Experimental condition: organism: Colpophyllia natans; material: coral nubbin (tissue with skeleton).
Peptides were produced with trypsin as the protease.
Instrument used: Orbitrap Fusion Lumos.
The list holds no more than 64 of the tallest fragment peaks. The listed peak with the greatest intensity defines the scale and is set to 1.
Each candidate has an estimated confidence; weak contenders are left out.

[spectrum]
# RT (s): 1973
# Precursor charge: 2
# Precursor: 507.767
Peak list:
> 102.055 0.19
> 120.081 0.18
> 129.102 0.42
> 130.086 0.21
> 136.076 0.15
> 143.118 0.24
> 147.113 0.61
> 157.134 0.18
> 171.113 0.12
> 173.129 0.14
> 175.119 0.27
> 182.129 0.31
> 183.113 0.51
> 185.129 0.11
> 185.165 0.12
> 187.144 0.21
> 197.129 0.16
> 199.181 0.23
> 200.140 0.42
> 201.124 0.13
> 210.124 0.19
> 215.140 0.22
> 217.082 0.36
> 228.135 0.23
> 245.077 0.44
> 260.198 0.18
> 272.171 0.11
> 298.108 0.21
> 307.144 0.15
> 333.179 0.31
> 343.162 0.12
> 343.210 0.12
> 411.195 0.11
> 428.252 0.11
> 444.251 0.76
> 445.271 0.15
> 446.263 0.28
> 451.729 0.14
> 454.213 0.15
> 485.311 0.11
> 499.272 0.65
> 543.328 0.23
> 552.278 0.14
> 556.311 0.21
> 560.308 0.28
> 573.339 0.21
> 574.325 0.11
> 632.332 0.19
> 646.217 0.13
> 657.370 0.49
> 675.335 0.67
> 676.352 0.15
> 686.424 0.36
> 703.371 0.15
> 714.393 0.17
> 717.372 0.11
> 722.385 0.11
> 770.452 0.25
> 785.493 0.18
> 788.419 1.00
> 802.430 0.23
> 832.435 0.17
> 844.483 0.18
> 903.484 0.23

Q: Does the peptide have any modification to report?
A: No, none to report.

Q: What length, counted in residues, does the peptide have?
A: Its length is 9 residues.

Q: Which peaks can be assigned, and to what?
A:
  102.055 immonium E
  175.119 y1
  217.082 a2
  245.077 b2
  272.171 y2
  343.210 y3
  444.251 y4
  543.328 y5
  657.370 y6
  770.452 y7

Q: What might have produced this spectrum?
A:
#1 DELNVTAPR (prob. 0.99)